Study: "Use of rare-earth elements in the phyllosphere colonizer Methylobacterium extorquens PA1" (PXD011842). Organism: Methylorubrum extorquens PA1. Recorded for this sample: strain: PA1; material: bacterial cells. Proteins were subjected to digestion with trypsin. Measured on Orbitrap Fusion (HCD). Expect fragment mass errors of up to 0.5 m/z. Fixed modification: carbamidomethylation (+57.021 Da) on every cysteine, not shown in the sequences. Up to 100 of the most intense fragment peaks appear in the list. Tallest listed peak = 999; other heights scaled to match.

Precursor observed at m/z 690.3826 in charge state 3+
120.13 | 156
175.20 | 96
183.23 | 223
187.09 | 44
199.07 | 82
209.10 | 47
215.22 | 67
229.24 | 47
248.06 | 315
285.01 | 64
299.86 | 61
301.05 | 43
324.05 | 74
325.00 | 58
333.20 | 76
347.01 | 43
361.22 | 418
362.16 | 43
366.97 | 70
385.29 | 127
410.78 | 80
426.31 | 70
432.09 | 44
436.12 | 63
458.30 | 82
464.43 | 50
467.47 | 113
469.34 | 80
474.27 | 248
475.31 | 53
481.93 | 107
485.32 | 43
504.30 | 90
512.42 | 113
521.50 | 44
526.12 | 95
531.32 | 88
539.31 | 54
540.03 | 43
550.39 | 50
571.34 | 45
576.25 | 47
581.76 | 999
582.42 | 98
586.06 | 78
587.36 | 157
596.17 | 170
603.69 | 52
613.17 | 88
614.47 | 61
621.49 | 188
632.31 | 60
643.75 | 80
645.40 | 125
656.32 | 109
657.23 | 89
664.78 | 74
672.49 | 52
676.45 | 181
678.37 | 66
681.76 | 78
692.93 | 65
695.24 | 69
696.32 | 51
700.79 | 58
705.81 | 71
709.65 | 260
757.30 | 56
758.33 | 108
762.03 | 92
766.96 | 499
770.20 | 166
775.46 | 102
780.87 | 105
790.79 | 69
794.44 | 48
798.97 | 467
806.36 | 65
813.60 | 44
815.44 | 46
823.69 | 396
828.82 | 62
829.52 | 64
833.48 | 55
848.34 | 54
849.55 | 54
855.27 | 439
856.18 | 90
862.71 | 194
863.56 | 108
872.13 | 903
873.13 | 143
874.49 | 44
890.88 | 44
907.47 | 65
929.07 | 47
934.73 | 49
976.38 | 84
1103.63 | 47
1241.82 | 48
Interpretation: [Carbamyl]-GFILGGAVAHQLSSGFVPIR
Est. probability: 0.90
Modifications: carbamylation on the N-terminus | Elemental formula: C95H149N27O25 | Mass error: +2.0 ppm | Share of listed intensity explained: 21% | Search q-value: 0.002 | Protein's organism: Methylorubrum extorquens | Precursor neutral mass: 2068.126 Da
Peak annotations: 175.20 (y1), 385.29 (y3), 775.46 (y7), 1103.63 (y10), 656.32 (y12(2+)), 770.20 (y15(2+)), 855.27 (y17(2+)), 248.06 (b2), 361.22 (b3), 474.27 (b4), 531.32 (b5), 829.52 (b9), 333.20 (a3), 120.13 (Imm-F), 362.16 (b3 M+1), 475.31 (b4 M+1)